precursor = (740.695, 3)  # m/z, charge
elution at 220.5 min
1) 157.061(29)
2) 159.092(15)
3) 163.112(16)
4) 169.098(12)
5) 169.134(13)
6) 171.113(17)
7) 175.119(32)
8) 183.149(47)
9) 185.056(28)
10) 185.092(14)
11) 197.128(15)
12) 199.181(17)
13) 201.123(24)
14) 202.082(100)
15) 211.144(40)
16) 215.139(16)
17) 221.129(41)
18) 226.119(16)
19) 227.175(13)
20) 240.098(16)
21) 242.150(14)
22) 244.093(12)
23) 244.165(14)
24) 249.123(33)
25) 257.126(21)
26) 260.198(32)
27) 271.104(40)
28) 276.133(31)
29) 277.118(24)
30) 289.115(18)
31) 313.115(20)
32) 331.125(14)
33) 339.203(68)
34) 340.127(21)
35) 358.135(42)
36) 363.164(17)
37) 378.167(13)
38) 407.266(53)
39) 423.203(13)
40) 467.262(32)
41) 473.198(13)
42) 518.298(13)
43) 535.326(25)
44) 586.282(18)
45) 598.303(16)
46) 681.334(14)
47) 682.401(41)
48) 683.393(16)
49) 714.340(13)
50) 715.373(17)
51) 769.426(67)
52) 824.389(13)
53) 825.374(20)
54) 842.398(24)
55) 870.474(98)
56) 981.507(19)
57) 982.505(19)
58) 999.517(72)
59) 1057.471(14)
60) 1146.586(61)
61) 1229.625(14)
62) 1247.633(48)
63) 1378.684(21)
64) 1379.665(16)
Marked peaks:
y2 260.198
y3 407.266
y4 535.326
y6 769.426
y7 870.474
y8 999.517
y9 1146.586
y10 1247.633
y11 1378.684
b2 202.082
b3 289.115
b5 473.198
b6 586.282
b7 714.340
b8 842.398
y4-NH3 518.298
y8-H2O 981.507
y10-H2O 1229.625
y11-NH3(2+) 681.334
b2-NH3 185.056
b3-H2O 271.104
b4-H2O 358.135
b8-H2O 824.389
b8-NH3 825.374
b10-NH3 1057.471
int. PL-CO 183.149
int. SP 185.092
int. PL 211.144
int. TF-CO 221.129
int. LQ 242.150
int. TF 249.123
int. QQ 257.126
int. FQ 276.133
int. FE 277.118
int. PLQ 339.203
int. SFQ 363.164
int. TFE 378.167
int. FQF 423.203
int. PLQQ 467.262
int. PLQQM 598.303
y8-H2O 13C 982.505
Proposed peptides:
* SNSSPLQQMTFETSFQFLK (0.99)
PTMs: none
Elemental formula: C99H150N24O32S
Share of listed intensity explained: 76%
Protein match: DNA-directed RNA polymerase I subunit RPA1 (POLR1A, O95602)
Observed mass: 2219.063 Da

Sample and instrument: The biological material was derived from Homo sapiens. The protease used was trypsin. Acquired with HCD fragmentation.